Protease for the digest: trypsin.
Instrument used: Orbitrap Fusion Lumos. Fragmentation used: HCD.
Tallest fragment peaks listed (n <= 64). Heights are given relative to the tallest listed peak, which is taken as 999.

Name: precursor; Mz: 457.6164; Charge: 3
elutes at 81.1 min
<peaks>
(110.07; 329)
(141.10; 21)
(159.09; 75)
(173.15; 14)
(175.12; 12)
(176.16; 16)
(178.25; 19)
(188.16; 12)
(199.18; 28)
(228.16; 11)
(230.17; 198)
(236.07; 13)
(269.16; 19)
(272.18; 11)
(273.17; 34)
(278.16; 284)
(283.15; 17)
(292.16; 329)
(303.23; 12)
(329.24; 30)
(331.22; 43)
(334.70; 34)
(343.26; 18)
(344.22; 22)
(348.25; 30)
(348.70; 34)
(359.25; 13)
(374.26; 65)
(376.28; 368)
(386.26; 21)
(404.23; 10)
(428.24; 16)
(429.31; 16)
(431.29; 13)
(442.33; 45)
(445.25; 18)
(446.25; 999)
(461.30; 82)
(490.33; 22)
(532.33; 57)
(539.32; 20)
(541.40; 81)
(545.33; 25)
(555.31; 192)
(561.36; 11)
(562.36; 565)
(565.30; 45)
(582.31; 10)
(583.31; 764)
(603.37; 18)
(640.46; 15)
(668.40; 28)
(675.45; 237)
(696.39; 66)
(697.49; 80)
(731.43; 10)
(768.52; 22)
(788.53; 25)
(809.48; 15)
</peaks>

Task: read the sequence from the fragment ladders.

The precursor ion at m/z 457.6164 carries charge 3+, so its neutral mass is 1369.827 Da.

y ladder (C-terminus first), start = water + proton (19.018):
y1 376.28: +357.26 = K(+229.16)
y2 562.36: +186.08 = W
y3 675.45: +113.09 = L/I
y4 788.53: +113.08 = L/I
The gap from the last y ion to the whole peptide (MH+) is 582.30, which corresponds to unidentified residues

b ions, from the N-terminus, starting at a proton (1.007):
b1 331.22: +330.21 = T with the terminal +229.16
b2 446.25: +115.03 = D
b3 583.31: +137.06 = H
b4 696.39: +113.08 = L/I
b5 809.48: +113.09 = L/I
Gap from the last b ion to MH+ - H2O: 543.34 = tentatively K(+229.16) + W, order unknown

The sequence assigned to this spectrum is [TMT6plex]-TDHLLWK[TMT6plex], and its computed mass is 1369.812 Da. The masses do not tell L from I, so that choice is not read from the ladders.

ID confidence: 99%
Peak labels: {"110.07": "immonium H", "159.09": "immonium W", "230.17": "intact tag", "273.17": "y2-NH3²⁺", "283.15": "b3-H2O²⁺", "292.16": "b3²⁺", "303.23": "a1", "331.22": "b1", "348.70": "b4²⁺", "359.25": "y1-NH3", "376.28": "y1", "428.24": "b2-H2O", "446.25": "b2", "545.33": "y2-NH3", "555.31": "a3", "562.36": "y2", "565.30": "b3-H2O", "583.31": "b3", "668.40": "a4", "675.45": "y3", "696.39": "b4", "788.53": "y4", "809.48": "b5"}